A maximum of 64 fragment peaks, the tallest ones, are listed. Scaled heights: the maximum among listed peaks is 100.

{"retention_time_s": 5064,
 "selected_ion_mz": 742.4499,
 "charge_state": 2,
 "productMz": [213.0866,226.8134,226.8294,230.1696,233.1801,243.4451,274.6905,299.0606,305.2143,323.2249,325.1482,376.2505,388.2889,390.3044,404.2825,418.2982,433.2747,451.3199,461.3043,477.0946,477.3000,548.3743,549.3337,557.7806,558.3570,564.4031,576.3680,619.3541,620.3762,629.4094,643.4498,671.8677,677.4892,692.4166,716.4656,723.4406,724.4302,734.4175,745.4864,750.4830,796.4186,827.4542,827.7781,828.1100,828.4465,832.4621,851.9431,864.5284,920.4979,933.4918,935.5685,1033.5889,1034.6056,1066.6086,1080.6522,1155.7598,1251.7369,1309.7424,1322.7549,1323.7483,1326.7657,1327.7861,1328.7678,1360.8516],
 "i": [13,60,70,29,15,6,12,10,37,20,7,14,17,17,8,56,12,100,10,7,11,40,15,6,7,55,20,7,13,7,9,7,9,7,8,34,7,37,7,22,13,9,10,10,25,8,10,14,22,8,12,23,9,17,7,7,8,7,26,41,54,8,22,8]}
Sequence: (+304.21)-LMANWLK(+304.21) (99%)
Modifications: a TMTpro tag on the N-terminus and a TMTpro tag on K7 | Precursor mass error: -1.7 ppm | Explained intensity: 36% | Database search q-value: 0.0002 | Observed mass: 1482.885 Da | Stretches of unproven order: none
Interpreted peaks:
| m/z | ion |
|---|---|
| 305.2143 | tag ion |
| 390.3044 | a1 |
| 418.2982 | b1 |
| 451.3199 | y1 |
| 549.3337 | b2 |
| 564.4031 | y2 |
| 620.3762 | b3 |
| 734.4175 | b4 |
| 750.4830 | y3 |
| 864.5284 | y4 |
| 920.4979 | b5 |
| 935.5685 | y5 |
| 1033.5889 | b6 |
| 1066.6086 | y6 |

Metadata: Proteolysis: trypsin. Source instrument: Orbitrap Fusion Lumos.